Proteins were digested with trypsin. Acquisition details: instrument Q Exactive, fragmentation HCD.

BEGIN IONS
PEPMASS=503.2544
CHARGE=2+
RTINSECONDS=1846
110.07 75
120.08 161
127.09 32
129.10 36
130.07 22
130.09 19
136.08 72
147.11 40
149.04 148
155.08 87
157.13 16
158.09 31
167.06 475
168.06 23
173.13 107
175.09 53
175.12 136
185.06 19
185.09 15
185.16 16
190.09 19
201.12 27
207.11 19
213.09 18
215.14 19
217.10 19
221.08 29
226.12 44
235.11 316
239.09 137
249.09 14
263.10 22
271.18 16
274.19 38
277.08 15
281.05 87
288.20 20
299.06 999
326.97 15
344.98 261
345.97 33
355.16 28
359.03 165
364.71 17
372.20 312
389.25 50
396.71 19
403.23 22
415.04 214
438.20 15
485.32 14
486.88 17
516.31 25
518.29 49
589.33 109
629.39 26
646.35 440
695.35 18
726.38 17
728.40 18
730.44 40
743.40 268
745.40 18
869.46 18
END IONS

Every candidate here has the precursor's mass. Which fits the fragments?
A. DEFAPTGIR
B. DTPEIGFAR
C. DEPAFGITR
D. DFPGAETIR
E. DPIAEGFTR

DFPGAETIR, choice D.

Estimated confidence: 0.99
Marked peaks:
120.08: Imm-F
158.09: y1-17
175.12: y1
226.12: int. PGA
235.11: a2
263.10: b2
271.18: y2-17
288.20: y2
355.16: int. PGAE
372.20: y7^2+
389.25: y3
518.29: y4
589.33: y5
646.35: y6
726.38: y7-17
743.40: y7